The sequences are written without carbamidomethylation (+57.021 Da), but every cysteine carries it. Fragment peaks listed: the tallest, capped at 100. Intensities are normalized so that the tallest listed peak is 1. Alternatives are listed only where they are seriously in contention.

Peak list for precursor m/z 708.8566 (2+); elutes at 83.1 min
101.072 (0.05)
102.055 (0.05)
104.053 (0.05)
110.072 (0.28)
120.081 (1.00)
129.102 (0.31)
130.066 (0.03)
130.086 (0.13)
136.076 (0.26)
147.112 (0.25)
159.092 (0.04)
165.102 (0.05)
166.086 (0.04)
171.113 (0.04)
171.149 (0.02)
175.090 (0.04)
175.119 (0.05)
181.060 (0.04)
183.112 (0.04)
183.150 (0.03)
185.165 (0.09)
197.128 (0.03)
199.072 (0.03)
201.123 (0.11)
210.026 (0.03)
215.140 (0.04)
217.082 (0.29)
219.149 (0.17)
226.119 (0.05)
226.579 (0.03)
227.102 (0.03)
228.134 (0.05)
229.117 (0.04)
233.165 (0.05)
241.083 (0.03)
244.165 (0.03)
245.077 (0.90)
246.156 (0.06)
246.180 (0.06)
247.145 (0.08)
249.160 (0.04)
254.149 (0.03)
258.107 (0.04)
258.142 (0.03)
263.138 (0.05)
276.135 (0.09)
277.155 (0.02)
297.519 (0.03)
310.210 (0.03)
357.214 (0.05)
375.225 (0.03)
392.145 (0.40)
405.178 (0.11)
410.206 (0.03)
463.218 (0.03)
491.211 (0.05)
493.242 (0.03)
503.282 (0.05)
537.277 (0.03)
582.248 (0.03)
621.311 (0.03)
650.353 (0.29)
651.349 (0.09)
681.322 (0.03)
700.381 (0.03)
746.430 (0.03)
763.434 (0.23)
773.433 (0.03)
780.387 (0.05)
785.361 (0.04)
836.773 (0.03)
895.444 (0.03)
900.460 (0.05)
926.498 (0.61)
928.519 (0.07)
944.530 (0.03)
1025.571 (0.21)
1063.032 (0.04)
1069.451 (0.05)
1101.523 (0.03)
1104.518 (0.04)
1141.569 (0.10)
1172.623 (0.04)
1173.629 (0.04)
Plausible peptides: {"DEFVYIFQEVK": "firm, 99%"}
Molecular formula: C68H97N13O20; Precursor error: +1.0 ppm; Cleavages seen: 10 of 10; From protein: Plastin-3 (PLS3, P13797); Protein positions: 75-85; Species: Homo sapiens; Precursor neutral mass: 1415.699 Da
Peak annotations:
147.112,y1+
246.180,y2+
375.225,y3+
503.282,y4+
650.353,y5+
763.434,y6+
926.498,y7+
1025.571,y8+
1172.623,y9+
651.349,y10++
245.077,b2+
392.145,b3+
491.211,b4+
129.102,y1-H2O+
130.086,y1-NH3+
357.214,y3-H2O+
217.082,a2+
463.218,a4+
201.123,EV-CO internal
219.149,FV-CO internal
229.117,EV internal
247.145,FV internal
249.160,YI-CO internal
258.107,QE internal
263.138,VY internal
276.135,FQ internal
277.155,YI internal
405.178,FQE internal
410.206,FVY internal
101.072,imm(Q)
102.055,imm(E)
120.081,imm(F)
136.076,imm(Y)
1173.629,y9+ M+1

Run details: The analysed material came from Homo sapiens. The sample: material: lung tissue; clinical group: lung adenocarcinoma tumor; method: nanoLC-MS/MS, Q Exactive Plus, data-dependent, label-free. MS/MS fragmentation: HCD.